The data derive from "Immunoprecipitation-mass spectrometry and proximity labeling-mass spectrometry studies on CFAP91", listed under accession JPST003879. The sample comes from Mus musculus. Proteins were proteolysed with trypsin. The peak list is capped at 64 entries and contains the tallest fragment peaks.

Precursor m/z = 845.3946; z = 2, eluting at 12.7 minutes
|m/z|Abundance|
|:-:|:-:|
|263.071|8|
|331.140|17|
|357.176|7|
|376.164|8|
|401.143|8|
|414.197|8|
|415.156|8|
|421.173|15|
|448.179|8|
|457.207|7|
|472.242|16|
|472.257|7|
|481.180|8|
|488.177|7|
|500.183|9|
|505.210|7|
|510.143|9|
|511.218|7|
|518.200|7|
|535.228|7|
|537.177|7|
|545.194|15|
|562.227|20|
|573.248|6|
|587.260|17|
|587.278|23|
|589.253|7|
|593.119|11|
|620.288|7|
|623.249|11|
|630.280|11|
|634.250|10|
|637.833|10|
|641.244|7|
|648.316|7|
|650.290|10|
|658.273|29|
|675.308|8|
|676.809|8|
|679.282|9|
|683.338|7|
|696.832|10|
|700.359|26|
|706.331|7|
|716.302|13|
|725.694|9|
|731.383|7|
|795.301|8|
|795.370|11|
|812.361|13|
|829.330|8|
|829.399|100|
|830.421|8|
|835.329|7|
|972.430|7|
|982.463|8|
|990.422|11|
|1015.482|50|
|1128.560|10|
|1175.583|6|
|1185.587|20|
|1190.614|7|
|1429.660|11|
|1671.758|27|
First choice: [+57.0215]-GFNEGLWEIDNNPK
Probability: 0.50
Peak labels: 472.257 -> y4+ | 587.278 -> y5+ | 700.359 -> y6+ | 829.399 -> y7+ | 1015.482 -> y8+ | 1128.560 -> y9+ | 1185.587 -> y10+ | 376.164 -> b3+ | 505.210 -> b4+ | 562.227 -> b5+ | 675.308 -> b6+ | 990.422 -> b8+ | 683.338 -> y6-NH3+ | 706.331 -> y12-NH3++ | 488.177 -> b4-NH3+ | 545.194 -> b5-NH3+ | 658.273 -> b6-NH3+ | 972.430 -> b8-H2O+ | 414.197 -> internal-NEGL | 448.179 -> internal-FNEG